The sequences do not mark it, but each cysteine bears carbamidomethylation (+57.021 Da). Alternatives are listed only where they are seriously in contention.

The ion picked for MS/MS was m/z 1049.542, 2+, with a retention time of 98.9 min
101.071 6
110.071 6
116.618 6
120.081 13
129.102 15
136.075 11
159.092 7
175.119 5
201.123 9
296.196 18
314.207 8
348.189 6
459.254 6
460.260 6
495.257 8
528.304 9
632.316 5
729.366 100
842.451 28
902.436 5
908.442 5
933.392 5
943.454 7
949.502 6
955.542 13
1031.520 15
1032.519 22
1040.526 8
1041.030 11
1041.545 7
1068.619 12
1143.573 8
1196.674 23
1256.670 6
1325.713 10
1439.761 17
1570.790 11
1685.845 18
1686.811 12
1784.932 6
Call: LSIVDMNEGALLLPHFNSK - 90%
Mods: none
Theoretical neutral mass: 2097.0929 Da
Explained intensity: 74%
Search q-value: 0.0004
Cleavage: one end was not made by the enzyme
Residues whose order the peaks leave open: L1-S2, G9-A10, N17-K19
Interpreted peaks:
ion	m/z
y3	348.189
y4	495.257
y5	632.316
y6	729.366
y7	842.451
y8	955.542
y9	1068.619
y11	1196.674
y12	1325.713
y13	1439.761
y14	1570.790
y15	1685.845
y16	1784.932
y17^2	949.502
b2	201.123
b3	314.207
b5	528.304
b8	902.436
b11	1143.573
b12	1256.670
y1-18	129.102
b3-18	296.196
prec-17^2	1041.030
imm H	110.071
imm F	120.081

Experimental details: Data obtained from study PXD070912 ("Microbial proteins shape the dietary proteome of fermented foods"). Metaproteomic survey of 17 fermented foods, each analysed in triplicate, to measure how much microbial protein contributes to the food proteome. This subset holds three tempeh runs. The sample: material: tempeh; extract: SDS lysate, S-Trap tryptic peptides. Enzyme used for proteolysis: trypsin. Instrument: Orbitrap Exploris 480, HCD.